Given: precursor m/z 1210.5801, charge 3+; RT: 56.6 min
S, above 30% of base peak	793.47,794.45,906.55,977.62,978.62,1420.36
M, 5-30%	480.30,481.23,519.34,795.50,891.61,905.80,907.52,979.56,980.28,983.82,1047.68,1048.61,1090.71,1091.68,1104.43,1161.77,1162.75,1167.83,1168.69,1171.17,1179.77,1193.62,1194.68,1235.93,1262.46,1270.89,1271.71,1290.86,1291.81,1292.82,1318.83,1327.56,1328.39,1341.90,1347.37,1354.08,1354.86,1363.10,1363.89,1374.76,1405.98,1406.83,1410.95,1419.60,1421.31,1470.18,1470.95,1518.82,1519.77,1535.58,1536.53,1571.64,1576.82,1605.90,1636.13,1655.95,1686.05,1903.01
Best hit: TC(cam)VEAMGATQGHTQSLHTNSLDEAIALPTDFSAR
Reliability: very likely
Other candidates: -
PTMs: carbamidomethylation on C2; Precursor error: +8.2 ppm; Bond coverage: 12 of 33; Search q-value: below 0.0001; Precursor neutral mass: 3628.718 Da
Identified fragments:
- y(4), 480.30
- y(4)+i, 481.23
- y(7), 793.47
- y(7)+i, 794.45
- b(17)(2+), 905.80
- y(8), 906.55
- y(8)+i, 907.52
- y(9), 977.62
- y(9)+i, 978.62
- b(20)-H2O(2+) or y(30)(3+), 1047.68
- y(10), 1090.71
- y(10)+i, 1091.68
- y(11), 1161.77
- b(24)(2+), 1270.89
- y(12), 1290.86
- b(13)-NH3 or b(25)(2+), 1327.56
- b(26)(2+), 1363.10
- y(26)(2+), 1405.98
- b(27)(2+), 1419.60
- y(28)(2+), 1470.18
- y(29)(2+), 1535.58
- y(15), 1605.90

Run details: Sample organism: Cutibacterium granulosum DSM 20700. Peptides were generated by digestion with trypsin. Run on Orbitrap Fusion Lumos, fragmented with CID. MS2 resolution: low (0.5 m/z tolerance).